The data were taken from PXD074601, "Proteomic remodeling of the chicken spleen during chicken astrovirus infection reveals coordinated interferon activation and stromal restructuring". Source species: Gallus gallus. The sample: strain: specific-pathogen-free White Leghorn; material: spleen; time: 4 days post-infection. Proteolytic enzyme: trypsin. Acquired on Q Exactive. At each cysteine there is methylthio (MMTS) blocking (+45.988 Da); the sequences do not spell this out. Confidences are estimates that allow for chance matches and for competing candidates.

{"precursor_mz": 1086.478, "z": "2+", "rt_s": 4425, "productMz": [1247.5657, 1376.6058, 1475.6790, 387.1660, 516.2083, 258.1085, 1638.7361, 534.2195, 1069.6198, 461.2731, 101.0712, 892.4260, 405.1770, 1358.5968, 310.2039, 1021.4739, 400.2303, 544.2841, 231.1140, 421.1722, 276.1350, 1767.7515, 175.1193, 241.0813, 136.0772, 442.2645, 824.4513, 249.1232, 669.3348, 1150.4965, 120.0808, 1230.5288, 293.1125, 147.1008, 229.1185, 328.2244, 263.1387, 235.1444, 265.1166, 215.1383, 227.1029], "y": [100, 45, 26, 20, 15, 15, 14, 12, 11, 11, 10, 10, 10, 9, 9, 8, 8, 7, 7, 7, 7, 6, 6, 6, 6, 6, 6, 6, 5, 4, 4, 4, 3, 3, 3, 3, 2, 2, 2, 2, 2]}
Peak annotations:
- immonium Q, 101.0712
- immonium F, 120.0808
- immonium Y, 136.0772
- y1+, 175.1193
- int(EP), 227.1029
- int(VE), 229.1185
- int(YV-CO), 235.1444
- a2+, 249.1232
- int(QE), 258.1085
- int(YV), 263.1387
- int(EY-CO), 265.1166
- int(FQ), 276.1350
- int(EY), 293.1125
- b3-H2O+, 387.1660
- y3+, 400.2303
- b3+, 405.1770
- int(QEY), 421.1722
- b4-H2O+, 516.2083
- b4+, 534.2195
- y5+, 544.2841
- y8+, 892.4260
- y9+, 1021.4739
- y11-NH3+, 1230.5288
- y11+, 1247.5657
- y12-H2O+, 1358.5968
- y12+, 1376.6058
- y13+, 1475.6790
- y14+, 1638.7361
Suggested sequence: EFQEYVEPEEGYQGSPQR
ID confidence: fairly confident, 95%
Mods: none; Chemical formula: C95H134N24O35; Backbone bonds with an ion: 10 of 17